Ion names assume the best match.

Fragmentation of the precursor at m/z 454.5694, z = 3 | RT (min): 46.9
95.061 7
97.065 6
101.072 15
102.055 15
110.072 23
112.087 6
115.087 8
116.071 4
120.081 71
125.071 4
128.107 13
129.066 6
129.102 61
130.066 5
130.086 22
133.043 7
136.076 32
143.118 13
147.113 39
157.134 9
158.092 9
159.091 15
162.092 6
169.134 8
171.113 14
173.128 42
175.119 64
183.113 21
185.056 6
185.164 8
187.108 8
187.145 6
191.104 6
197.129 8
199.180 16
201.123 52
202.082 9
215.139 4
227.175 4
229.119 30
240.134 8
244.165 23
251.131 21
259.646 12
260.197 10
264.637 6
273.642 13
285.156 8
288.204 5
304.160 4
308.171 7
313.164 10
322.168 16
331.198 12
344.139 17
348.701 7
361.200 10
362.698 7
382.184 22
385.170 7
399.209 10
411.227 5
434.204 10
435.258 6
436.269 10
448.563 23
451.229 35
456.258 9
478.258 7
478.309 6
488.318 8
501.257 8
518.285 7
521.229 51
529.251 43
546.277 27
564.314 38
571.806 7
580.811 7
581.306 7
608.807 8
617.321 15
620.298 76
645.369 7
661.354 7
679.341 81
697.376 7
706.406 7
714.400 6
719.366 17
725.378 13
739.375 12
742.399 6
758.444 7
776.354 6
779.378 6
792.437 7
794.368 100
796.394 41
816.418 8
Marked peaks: y1 +R (175.12); y2 +W (361.20); y3 +C(+57.02) (521.23); y4 +V (620.30); y5 +V (719.37); y6 +P (816.42); y9++ +NRF (617.32); b3 +QNR (399.21); b4 +F (546.28); b4++ (273.64); b5++ +P (322.17); b6 +V (742.40); b8++ +VC(+57.02) (501.26); y1-NH3 (158.09); y9-NH3++ (608.81); b3-NH3 (382.18); b3-H2O++ (191.10); b4-NH3 (529.25); b4-H2O++ (264.64); b5-H2O++ (313.16); b6-NH3 (725.38); b6-H2O++ (362.70); a1 (101.07); a4 (518.29); a6 (714.40); prec-H2O+++ (448.56); imm R-NH3 (112.09); imm F (120.08); imm C(cam) (133.04); imm W (159.09)
Likeliest peptide: QNRFPVVC(+57.02)WR
Assignment confidence: very high, 99%
Mods: carbamidomethylation on C8
Precursor error: +3.0 ppm
Matched intensity: 35%
Bonds covered: 8 of 9
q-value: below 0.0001
Observed mass: 1360.686 Da
Another precursor seems to contribute: LGNFFSPK, 2+, precursor 455.25. Ions: y1 (147.11); b2 (171.11); y2 (244.17); b3 (285.16); y3 (331.20); y6 (739.38); y7 (796.39)

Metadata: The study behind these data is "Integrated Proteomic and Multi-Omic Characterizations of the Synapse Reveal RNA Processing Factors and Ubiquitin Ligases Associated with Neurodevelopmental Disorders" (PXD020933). Species listed for the study: Homo sapiens and Mus musculus. The sample: strain: hiPSC-derived induced neurons; material: induced neurons; time: 3 weeks; extract: postsynaptic density fraction. enzyme=trypsin. Fragmentation: HCD; instrument: Q Exactive.